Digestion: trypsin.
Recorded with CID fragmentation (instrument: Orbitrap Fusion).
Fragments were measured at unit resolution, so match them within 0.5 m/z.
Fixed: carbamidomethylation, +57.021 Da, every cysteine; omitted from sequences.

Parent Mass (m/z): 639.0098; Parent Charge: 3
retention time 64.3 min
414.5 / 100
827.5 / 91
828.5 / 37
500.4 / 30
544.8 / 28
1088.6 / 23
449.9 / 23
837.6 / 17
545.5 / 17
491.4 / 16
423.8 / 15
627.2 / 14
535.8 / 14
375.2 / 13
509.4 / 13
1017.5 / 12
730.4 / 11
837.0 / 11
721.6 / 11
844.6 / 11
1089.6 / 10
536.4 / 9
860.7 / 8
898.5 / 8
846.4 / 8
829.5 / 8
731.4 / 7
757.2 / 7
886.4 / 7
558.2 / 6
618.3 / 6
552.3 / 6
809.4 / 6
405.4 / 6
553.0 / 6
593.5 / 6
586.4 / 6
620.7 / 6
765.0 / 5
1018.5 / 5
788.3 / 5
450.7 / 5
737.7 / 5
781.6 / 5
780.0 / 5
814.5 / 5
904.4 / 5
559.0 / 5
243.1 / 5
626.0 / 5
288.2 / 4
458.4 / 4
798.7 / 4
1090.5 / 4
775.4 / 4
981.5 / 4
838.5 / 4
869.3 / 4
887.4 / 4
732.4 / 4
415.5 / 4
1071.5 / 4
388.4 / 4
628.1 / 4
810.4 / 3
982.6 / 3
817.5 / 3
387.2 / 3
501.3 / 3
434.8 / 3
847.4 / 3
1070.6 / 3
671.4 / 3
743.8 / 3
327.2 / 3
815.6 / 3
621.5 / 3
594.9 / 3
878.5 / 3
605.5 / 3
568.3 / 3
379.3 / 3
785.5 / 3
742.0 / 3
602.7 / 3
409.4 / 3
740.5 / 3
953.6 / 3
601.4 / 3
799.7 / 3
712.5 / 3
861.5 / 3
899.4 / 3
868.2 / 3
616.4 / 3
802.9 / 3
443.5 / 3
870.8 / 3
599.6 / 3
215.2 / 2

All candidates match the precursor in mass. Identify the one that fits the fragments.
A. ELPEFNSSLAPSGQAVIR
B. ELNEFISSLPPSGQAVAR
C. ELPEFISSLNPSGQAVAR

Candidate A.

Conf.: high, 99%
Annotation: 288.2 -> y(2); 387.2 -> y(3); 458.4 -> y(4); 586.4 -> y(5); 827.5 -> y(8); 414.5 -> y(8) 2+; 898.5 -> y(9); 449.9 -> y(9) 2+; 837.0 -> y(16) 2+; 243.1 -> b(2); 904.4 -> b(8); 1017.5 -> b(9); 509.4 -> b(9) 2+; 1088.6 -> b(10); 544.8 -> b(10) 2+; 886.4 -> b(8)-H2O; 500.4 -> b(9)-H2O 2+; 535.8 -> b(10)-H2O 2+; 730.4 -> b(6) or y(7); 828.5 -> y(8) 13C; 899.4 -> y(9) 13C; 1018.5 -> b(9) 13C; 1089.6 -> b(10) 13C